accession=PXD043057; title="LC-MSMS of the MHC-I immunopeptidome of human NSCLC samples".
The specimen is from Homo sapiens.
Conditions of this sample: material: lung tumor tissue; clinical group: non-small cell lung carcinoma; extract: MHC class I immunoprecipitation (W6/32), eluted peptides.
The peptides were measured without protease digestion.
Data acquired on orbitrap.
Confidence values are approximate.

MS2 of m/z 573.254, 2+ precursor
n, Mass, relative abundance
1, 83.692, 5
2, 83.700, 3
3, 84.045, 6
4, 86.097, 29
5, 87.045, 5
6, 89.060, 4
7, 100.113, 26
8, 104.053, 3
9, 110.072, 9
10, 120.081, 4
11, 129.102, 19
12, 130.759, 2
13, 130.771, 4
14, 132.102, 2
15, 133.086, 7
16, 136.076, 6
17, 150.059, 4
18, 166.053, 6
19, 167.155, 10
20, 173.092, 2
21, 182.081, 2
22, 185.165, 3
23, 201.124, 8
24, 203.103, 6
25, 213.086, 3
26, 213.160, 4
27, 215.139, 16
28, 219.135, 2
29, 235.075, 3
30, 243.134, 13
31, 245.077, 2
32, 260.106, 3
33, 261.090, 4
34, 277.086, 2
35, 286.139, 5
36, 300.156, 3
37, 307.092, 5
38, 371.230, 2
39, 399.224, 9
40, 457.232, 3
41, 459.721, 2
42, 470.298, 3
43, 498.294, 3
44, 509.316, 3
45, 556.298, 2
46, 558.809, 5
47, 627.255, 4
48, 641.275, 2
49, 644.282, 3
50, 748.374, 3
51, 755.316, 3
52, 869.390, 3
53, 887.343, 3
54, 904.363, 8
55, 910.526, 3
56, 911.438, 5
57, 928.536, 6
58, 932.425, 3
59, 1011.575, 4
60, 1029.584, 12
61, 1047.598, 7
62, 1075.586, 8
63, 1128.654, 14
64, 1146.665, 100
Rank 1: KHMEDPLEM(ox) (85%); something else (15%)
PTMs: oxidation on M9
Calculated mass: 1144.4893 Da
Matched intensity: 12%
Cleavages seen: 2 of 8
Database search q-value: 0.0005
Protein: Cytoglobin (CYGB, Q8WWM9)
Observed mass: 1144.493 Da
Stretches of unproven order: K1-D5, P6-E8
Peak labels:
84.045 → immonium E-H2O
86.097 → immonium L/I
104.053 → immonium M
110.072 → immonium H
166.053 → y(1)
277.086 → y(2)-H2O
641.275 → b(5)